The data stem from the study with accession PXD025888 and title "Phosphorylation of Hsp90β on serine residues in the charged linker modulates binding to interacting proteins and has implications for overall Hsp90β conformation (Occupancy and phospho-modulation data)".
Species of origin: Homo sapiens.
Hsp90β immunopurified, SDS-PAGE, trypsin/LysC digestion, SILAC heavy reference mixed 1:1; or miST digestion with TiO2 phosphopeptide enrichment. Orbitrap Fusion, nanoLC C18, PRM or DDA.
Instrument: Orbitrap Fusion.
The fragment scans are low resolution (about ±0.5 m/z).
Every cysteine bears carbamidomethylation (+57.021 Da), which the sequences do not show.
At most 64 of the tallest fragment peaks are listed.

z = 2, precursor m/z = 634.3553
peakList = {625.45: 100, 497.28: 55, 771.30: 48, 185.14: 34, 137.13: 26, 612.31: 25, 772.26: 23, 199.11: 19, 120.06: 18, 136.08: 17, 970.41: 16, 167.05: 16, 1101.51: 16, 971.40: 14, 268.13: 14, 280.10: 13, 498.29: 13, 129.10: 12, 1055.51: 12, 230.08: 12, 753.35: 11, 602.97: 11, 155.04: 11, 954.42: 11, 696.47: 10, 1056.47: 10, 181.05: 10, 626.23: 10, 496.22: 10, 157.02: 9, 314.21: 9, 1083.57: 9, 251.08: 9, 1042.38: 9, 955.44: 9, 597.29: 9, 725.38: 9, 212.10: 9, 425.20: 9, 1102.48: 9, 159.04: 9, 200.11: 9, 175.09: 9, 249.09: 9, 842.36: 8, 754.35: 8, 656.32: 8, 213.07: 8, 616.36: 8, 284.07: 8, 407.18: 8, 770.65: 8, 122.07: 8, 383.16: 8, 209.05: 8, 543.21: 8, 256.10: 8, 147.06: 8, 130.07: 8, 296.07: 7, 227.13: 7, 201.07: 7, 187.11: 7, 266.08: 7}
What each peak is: 185.14 y1 | 497.28 y4 | 612.31 y5 | 725.38 y6 | 954.42 y8 | 1101.51 y9 | 314.21 b2 | 543.21 b4 | 656.32 b5 | 771.30 b6 | 842.36 b7 | 970.41 b8 | 1083.57 b9 | 167.05 y1-H2O | 280.10 y2-H2O | 296.07 b2-H2O | 753.35 b6-H2O | 1055.51 a9 | 625.45 prec-H2O(2+) | 120.06 immonium F | 498.29 y4 iso1 | 772.26 b6 iso1 | 1102.48 y9 iso1
First choice: R(+10)FTQLDAQLR(+10)
Probability correct: 99%
Modifications: a heavy SILAC label on R1 and a heavy SILAC label on R10 | Monoisotopic mass: 1266.6948 Da | Precursor error: +1.0 ppm | Bonds covered: 8 of 9 | Observed mass: 1266.696 Da | Stretches of unproven order: T3-Q4